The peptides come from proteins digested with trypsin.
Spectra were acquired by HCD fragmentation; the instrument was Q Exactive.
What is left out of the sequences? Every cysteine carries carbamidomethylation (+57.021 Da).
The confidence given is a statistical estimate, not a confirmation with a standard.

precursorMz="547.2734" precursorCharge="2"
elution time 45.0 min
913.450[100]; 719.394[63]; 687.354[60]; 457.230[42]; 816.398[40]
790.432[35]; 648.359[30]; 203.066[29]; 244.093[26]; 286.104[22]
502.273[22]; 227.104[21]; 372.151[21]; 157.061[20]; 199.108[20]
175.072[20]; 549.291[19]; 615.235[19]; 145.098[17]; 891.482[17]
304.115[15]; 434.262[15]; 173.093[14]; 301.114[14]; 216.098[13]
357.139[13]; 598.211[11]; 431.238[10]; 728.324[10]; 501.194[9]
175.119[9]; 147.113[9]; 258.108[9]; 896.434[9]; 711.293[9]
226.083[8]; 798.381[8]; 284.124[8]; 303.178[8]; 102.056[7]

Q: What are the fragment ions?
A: y1 147.113 | y4 434.262 | y5 549.291 | y6 648.359 | y7 719.394 | y8 790.432 | y9 891.482 | b2 203.066 | b3 304.115 | b3-H2O 286.104 | b4-H2O 357.139 | a2 175.072

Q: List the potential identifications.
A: SDTAAVDSSIK
P(correct): 99%
Alternative assignments: -
Likely interfering peptide: NEGAENIPEGQAQQR [z=3] - y1 175.119 | b2 244.093 | b3 301.114 | y2 303.178 | b4 372.151 | y3 431.238 | b5 501.194 | y4 502.273 | b6 615.235 | y6 687.354 | b7 728.324 | y7 816.398 | y8 913.450